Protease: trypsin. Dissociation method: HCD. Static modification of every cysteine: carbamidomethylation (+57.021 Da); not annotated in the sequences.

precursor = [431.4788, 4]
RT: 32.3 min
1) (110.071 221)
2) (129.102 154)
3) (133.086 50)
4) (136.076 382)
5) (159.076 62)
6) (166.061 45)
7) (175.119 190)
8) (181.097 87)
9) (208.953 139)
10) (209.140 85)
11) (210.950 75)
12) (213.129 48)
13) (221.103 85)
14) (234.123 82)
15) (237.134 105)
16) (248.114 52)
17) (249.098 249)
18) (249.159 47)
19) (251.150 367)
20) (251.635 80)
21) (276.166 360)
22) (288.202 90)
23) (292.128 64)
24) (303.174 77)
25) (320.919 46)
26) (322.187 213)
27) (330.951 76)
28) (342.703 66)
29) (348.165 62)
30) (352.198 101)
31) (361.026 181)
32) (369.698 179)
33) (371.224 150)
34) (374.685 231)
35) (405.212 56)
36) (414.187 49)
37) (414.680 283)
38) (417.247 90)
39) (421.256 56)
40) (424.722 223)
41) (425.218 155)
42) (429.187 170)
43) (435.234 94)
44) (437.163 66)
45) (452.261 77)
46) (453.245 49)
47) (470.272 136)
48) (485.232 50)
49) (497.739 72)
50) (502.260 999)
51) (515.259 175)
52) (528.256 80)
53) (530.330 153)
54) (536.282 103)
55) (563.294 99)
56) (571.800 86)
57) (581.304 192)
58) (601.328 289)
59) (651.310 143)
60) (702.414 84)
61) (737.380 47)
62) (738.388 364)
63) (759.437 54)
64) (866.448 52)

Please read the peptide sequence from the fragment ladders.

Precursor at m/z 431.4788 and 4+, hence neutral mass 1721.886 Da.

y-ion ladder, read starting at the C-terminus, from H2O plus a proton (19.018):
y1 175.119: +156.101 = R
y2 276.166: +101.047 = T
y3 405.212: +129.046 = E
y4 502.260: +97.048 = P
y5 601.328: +99.068 = V
y6 738.388: +137.060 = H
y7 866.448: +128.060 = Q
What remains between the final y ion and the whole peptide (MH+)? 856.45 = a gap of unknown composition

b ions, from the N-terminus, starting at a proton (1.007):
b2 251.150: +250.143 = a gap that could be H + L/I
b3 352.198: +101.048 = T
b4 453.245: +101.047 = T
b5 581.304: +128.059 = Q

From b 581.304, y 866.448 and the neutral mass: 276.15 = a gap that could be L/I + Y

So far the sequence reads [250.143 Da]TTQ[276.15 Da]QHVPETR, with masses in place of the unread parts.

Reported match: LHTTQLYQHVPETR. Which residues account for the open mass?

LH accounts for the 250.143 gap (calc. 250.143).
LY accounts for the 276.15 gap (calc. 276.147).
The peptide's calculated mass is 1721.885 Da.

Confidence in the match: confident
Peak annotations: 175.119 is y1+, 276.166 is y2+, 405.212 is y3+, 502.260 is y4+, 251.635 is y4++, 601.328 is y5+, 738.388 is y6+, 369.698 is y6++, 866.448 is y7+, 515.259 is y8++, 571.800 is y9++, 251.150 is b2+, 352.198 is b3+, 453.245 is b4+, 581.304 is b5+, 485.232 is y4-NH3+, 424.722 is y7-H2O++, 425.218 is y7-NH3++, 435.234 is b4-H2O+, 563.294 is b5-H2O+, 209.140 is internal HV-CO, 237.134 is internal HV, 292.128 is internal YQ, 429.187 is internal YQH, 528.256 is internal YQHV, 110.071 is immonium H, 136.076 is immonium Y